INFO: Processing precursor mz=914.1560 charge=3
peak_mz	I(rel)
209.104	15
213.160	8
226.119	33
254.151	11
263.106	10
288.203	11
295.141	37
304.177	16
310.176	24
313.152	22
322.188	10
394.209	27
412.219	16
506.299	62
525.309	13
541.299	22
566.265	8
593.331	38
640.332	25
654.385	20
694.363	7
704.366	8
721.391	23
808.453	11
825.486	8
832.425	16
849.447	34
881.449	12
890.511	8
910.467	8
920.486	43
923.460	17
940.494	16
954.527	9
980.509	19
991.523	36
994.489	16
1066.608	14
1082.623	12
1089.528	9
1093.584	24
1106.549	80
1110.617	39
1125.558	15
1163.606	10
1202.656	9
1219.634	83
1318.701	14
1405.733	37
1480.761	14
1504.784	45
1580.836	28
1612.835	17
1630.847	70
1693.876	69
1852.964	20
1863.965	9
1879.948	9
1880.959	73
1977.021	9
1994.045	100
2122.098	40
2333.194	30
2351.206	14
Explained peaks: {"y11+": 1219.634, "y10+": 1106.549, "y15+": 1630.847, "y4+": 506.299, "y8+": 920.486, "b10+": 1110.617, "y5+": 593.331, "internal PQS-H2O": 295.141, "y13+": 1405.733, "y9+": 991.523, "y7+": 849.447, "internal PQ": 226.119, "internal PQSVID": 640.332, "y2+": 310.176, "b10-NH3+": 1093.584, "y6+": 721.391, "internal PQS": 313.152, "b5+": 541.299, "b6+": 654.385, "b9-NH3+": 980.509, "y15-H2O+": 1612.835, "internal PQSV": 412.219, "y7-NH3+": 832.425, "y12+": 1318.701, "a10+": 1082.623, "b7-NH3+": 808.453, "y10-NH3+": 1089.528, "b2+": 213.160, "y6-NH3+": 704.366, "b7+": 825.486, "y13-H2O++": 694.363}
Match: VIEQALK[Carbamyl]DGIPQSVIDAAQQSPVYK
Estimated confidence: high
Mods: carbamylation on K7
Monoisotopic mass: 2739.4443 Da
Precursor error: +0.7 ppm
Bonds covered: 16 of 24
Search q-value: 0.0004
Protein: nitrate reductase (quinone) (narH, A0A427KG92)
Location: 307-331
Protein's organism: Enterobacter cloacae
Precursor neutral mass: 2739.446 Da
Residues the ladder does not order: V1-I2, E3-A5, D8-I10, P11-Q12, P22-V23, Y24-K25

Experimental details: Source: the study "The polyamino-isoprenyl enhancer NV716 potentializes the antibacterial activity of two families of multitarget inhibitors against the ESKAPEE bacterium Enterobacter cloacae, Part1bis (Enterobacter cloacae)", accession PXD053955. The sample was obtained from Enterobacter cloacae. The sample: strain: ATCC 23355; material: cell lysate; extract: streptavidin enrichment of click-labelled proteins. Protein digestion was performed with trypsin. Instrument of acquisition: Q Exactive Plus. Peaks come from MaxQuant's processed lists, in which most multiply charged fragments are given as 1+.